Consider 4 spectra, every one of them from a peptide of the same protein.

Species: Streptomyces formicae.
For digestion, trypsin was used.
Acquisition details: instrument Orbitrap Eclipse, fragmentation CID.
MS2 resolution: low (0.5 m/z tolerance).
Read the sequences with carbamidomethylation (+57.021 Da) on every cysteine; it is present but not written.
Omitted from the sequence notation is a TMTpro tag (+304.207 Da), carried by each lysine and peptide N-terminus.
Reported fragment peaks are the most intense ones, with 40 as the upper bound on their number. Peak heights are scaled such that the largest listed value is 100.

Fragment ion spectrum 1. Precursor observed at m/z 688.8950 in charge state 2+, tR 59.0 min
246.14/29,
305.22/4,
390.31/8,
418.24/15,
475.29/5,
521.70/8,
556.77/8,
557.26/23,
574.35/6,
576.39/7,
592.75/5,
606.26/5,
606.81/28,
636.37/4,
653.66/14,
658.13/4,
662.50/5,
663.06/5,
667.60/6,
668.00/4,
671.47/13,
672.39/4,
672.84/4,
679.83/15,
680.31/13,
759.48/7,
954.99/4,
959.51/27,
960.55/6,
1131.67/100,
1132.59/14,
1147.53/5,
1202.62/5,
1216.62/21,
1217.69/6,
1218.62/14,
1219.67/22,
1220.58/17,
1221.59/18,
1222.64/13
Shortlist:
* IGVNAGSLDAR, very high
Explained peaks:
* 1131.67 = b9
* 246.14 = y2
* 959.51 = y10
* 418.24 = b1
* 679.83 = precursor-H2O++
* 1132.59 = b9 isotope
* 671.47 = b4-NH3
* 390.31 = a1
* 759.48 = b5
* 960.55 = y10 isotope
* 574.35 = b3
* 475.29 = b2
* 1202.62 = b10

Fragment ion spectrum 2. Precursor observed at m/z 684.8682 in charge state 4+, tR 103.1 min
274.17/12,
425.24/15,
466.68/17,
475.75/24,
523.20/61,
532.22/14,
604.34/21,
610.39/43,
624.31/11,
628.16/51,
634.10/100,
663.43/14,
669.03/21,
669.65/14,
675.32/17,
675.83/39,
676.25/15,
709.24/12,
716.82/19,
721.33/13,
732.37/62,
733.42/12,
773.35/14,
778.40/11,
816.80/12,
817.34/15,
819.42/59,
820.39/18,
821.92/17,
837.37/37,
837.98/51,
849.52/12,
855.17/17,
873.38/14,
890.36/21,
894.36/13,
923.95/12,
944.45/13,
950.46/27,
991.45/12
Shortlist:
* TSDIGATLQQIAELTASGCQIVR, very high
Explained peaks:
* 732.37 = y6
* 819.42 = y7
* 837.37 = y15++
* 950.46 = b7
* 890.36 = y8
* 716.82 = b11++
* 820.39 = y7 isotope
* 675.32 = y5
* 873.38 = y8-NH3 or b14++
* 773.35 = y14++
* 721.33 = b4
* 944.45 = y17++
* 894.36 = y16++
* 733.42 = y6 isotope
* 991.45 = y9
* 923.95 = b15++
* 816.80 = b13++
* 274.17 = y2
* 709.24 = y13++
* 849.52 = b6
* 778.40 = b5

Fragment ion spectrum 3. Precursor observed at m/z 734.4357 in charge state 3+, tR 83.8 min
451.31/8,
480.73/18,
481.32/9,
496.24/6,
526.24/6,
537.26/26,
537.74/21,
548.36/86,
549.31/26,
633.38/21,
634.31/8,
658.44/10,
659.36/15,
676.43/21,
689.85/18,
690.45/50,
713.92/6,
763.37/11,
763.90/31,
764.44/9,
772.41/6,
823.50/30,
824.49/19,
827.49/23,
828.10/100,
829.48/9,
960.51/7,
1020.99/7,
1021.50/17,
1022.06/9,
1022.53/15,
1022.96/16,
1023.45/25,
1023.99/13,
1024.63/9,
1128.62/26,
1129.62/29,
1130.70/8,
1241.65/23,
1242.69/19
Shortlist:
* SQIPVIADIHFQPK, very high
Explained peaks:
* 548.36 = y2
* 763.90 = b11++
* 823.50 = y4
* 1128.62 = b8
* 549.31 = y2 isotope
* 537.26 = y6++
* 827.49 = b12++
* 1241.65 = b9 or y8-H2O
* 676.43 = y3
* 633.38 = b3
* 824.49 = y4 isotope
* 689.85 = b10++
* 480.73 = y5++
* 659.36 = y3-NH3
* 658.44 = y3-H2O
* 829.48 = b5
* 634.31 = b3 isotope
* 451.31 = y1
* 960.51 = y5

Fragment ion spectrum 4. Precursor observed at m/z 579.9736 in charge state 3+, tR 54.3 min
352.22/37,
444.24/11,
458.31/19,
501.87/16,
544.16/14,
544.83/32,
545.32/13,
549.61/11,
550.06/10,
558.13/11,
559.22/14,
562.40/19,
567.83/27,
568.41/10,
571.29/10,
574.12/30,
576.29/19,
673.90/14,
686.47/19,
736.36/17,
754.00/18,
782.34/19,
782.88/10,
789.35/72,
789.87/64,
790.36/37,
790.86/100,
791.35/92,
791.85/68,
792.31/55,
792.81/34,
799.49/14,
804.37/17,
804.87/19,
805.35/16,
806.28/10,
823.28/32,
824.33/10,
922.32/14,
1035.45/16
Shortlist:
* RLEIVSCPSCGR, very high
Explained peaks:
* 352.22 = b3++
* 823.28 = y7
* 782.34 = b11++
* 686.47 = b3-NH3
* 576.29 = y5
* 458.31 = b5++
* 754.00 = b10++
* 736.36 = y6
* 501.87 = b6++
* 1035.45 = y9
* 922.32 = y8
* 673.90 = b9++
* 799.49 = b4-NH3
* 559.22 = y5-NH3
* 824.33 = y7 isotope

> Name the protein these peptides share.
4-hydroxy-3-methylbut-2-en-1-yl diphosphate synthase (flavodoxin) (ispG, A0A291QKR2).

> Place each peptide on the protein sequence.
TSDIGATLQQIAELTASGCQIVR (51-73), SQIPVIADIHFQPK (92-105), IGVNAGSLDAR (148-158), RLEIVSCPSCGR (278-289).

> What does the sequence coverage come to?
Covered residues: 60/388 (15%).